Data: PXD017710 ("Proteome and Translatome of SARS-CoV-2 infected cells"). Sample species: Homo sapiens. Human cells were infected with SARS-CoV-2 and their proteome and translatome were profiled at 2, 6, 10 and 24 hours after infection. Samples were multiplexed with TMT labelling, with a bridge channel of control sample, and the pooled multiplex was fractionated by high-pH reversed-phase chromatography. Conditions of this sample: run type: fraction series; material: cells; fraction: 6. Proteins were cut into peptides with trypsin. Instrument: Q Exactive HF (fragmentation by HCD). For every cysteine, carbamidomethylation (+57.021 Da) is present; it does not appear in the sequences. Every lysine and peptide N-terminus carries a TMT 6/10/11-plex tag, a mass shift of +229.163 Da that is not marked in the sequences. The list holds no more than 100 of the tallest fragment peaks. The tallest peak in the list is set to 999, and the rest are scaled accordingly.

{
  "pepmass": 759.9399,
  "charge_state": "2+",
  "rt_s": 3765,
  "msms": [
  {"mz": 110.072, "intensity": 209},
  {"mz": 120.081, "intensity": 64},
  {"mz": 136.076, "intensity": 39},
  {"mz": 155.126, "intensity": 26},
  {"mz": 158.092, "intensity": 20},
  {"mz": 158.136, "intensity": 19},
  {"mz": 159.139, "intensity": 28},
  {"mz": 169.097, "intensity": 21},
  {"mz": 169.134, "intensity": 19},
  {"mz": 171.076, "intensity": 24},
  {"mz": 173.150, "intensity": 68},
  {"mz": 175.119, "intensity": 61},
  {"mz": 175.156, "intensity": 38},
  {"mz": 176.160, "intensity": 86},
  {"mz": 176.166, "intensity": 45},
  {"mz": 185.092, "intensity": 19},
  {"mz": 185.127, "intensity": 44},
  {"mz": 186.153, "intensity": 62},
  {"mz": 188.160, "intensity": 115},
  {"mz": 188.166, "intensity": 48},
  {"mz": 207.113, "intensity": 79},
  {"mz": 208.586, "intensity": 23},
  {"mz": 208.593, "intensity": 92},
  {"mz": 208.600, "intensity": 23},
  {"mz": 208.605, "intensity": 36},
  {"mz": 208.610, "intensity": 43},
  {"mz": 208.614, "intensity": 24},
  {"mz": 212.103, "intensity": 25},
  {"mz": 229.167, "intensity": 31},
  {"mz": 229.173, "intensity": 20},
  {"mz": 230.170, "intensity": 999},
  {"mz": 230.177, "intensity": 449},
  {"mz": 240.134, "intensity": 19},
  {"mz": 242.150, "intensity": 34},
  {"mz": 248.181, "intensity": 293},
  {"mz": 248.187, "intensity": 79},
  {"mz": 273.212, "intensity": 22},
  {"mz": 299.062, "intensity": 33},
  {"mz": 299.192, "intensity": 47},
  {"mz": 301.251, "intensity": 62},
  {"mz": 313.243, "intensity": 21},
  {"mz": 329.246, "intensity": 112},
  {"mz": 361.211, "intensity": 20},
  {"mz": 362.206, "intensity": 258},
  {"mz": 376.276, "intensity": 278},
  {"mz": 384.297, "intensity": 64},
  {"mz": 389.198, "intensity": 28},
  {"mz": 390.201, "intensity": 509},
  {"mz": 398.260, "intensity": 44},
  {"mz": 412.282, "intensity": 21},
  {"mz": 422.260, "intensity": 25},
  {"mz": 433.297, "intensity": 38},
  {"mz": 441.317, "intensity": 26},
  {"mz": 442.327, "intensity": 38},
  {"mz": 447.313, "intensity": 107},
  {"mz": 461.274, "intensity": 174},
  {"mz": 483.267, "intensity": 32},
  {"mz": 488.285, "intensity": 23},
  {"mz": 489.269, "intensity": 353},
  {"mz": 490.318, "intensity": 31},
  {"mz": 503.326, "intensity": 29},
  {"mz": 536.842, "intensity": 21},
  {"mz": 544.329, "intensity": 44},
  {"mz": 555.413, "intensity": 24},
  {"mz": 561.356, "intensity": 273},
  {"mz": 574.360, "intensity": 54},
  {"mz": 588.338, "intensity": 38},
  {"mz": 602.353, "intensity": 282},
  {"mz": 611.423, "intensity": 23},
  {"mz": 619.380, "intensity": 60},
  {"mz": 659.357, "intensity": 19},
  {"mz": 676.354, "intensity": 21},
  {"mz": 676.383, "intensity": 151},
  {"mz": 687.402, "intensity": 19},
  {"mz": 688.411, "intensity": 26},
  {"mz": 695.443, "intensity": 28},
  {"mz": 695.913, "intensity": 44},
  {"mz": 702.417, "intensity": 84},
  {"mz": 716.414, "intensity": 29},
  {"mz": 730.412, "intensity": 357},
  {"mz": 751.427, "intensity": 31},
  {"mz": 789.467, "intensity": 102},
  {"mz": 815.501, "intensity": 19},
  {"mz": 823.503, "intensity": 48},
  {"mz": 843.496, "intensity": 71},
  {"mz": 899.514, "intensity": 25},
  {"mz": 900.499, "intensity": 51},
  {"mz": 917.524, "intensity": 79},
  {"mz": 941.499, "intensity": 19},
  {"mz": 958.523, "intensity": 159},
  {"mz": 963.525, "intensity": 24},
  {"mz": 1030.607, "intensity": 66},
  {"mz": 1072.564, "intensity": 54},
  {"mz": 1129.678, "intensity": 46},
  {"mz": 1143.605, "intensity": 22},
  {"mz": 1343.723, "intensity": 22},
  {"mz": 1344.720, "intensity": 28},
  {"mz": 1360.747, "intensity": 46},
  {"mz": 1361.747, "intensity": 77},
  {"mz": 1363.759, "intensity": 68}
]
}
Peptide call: CVLQIDNAK, probability 99%
Modified residues: only the fixed ones; Calculated monoisotopic mass: 1517.8641 Da; Mass error: +0.7 ppm; Explained intensity: 56%; Bonds covered: 8 of 8; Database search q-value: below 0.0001; Organism: Homo sapiens
Fragment assignments:
* 230.170 = whole tag
* 242.150 = int(LQ)
* 362.206 = a1
* 376.276 = y1
* 390.201 = b1
* 447.313 = y2
* 461.274 = a2
* 489.269 = b2
* 544.329 = y3-NH3
* 561.356 = y3
* 574.360 = a3
* 602.353 = b3
* 659.357 = y4-NH3
* 676.383 = y4
* 702.417 = a4
* 730.412 = b4
* 751.427 = precursor-NH3²⁺
* 789.467 = y5
* 815.501 = a5
* 843.496 = b5
* 899.514 = y6-H2O
* 900.499 = y6-NH3
* 917.524 = y6
* 941.499 = b6-NH3
* 958.523 = b6
* 1030.607 = y7
* 1072.564 = b7
* 1129.678 = y8
* 1143.605 = b8